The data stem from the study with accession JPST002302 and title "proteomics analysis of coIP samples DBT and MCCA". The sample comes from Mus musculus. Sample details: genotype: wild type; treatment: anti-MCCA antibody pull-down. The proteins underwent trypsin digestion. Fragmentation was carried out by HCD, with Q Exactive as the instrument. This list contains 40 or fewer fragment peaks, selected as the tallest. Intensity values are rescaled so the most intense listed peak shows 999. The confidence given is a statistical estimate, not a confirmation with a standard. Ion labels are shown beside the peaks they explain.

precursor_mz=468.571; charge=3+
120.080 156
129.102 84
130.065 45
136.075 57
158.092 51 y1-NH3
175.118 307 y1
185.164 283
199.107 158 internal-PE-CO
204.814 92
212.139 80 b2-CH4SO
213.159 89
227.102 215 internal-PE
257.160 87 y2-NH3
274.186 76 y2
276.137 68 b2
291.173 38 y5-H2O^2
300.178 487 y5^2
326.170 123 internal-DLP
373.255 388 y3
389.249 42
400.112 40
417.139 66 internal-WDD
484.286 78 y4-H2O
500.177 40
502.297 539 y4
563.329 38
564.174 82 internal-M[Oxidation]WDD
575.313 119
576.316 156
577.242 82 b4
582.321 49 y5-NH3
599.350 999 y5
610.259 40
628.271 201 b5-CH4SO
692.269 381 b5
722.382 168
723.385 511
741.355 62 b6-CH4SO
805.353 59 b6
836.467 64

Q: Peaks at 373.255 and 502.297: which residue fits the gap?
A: The difference is 129.042, which corresponds to glutamate (E), residue mass 129.043.

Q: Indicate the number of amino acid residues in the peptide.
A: The peptide has 11 residues.

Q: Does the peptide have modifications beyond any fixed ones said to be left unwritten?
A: Yes, this peptide carries oxidation on M2.

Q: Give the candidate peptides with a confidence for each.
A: KM[Oxidation]WDDLPEVVR [confident, 99%]

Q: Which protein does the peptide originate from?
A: D-beta-hydroxybutyrate dehydrogenase, mitochondrial (Bdh1, Q80XN0), residues 259 to 269.

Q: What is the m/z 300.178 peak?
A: Peak at m/z 300.178, assigned y5^2: the last 5 residues (PEVVR), charge 2+.

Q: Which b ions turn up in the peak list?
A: b2, b4, b5 and b6.

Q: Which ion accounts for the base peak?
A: The m/z 599.350 peak is y5, meaning the last 5 residues (PEVVR), charge 1+.